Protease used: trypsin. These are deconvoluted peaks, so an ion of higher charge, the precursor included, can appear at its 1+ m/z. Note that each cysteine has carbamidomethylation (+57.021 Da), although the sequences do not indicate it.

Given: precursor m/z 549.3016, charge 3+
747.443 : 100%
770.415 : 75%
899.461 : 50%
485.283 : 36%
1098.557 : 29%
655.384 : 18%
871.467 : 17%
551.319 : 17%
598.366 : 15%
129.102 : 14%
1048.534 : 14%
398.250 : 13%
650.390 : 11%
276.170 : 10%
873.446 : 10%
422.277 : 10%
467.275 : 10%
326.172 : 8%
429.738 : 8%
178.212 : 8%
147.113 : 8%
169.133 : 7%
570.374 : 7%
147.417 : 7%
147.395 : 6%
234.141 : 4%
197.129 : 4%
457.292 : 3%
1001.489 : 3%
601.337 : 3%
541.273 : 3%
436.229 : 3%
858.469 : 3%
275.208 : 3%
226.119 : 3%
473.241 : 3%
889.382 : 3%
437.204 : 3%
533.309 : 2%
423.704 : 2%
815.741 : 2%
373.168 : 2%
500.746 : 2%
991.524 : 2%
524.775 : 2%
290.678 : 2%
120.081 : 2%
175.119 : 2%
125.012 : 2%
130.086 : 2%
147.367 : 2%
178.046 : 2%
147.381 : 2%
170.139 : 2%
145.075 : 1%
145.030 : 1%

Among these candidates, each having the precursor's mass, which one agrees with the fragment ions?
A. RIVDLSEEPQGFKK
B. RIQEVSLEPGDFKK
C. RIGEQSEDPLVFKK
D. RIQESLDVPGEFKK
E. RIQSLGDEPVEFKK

Option E.

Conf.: very high
Peaks accounted for: immonium F at 120.081 | y1-H2O+ at 129.102 | y1-NH3+ at 130.086 | y1+ at 147.113 | int. PV-CO at 169.133 | int. PV-CO isotope at 170.139 | int. PV at 197.129 | b4-H2O++ at 234.141 | y2+ at 275.208 | int. FK at 276.170 | b5-H2O++ at 290.678 | int. EPV at 326.172 | b3+ at 398.250 | y3+ at 422.277 | y7-H2O++ at 429.738 | a4+ at 457.292 | b4-H2O+ at 467.275 | int. PVEF at 473.241 | b4+ at 485.283 | y9++ at 524.775 | y4-H2O+ at 533.309 | y4+ at 551.319 | a5+ at 570.374 | b5+ at 598.366 | int. PVEFK at 601.337 | y5+ at 650.390 | b6+ at 655.384 | y6+ at 747.443 | b7+ at 770.415 | y7-H2O+ at 858.469 | a8+ at 871.467 | b8+ at 899.461 | y8+ at 991.524 | y9+ at 1048.534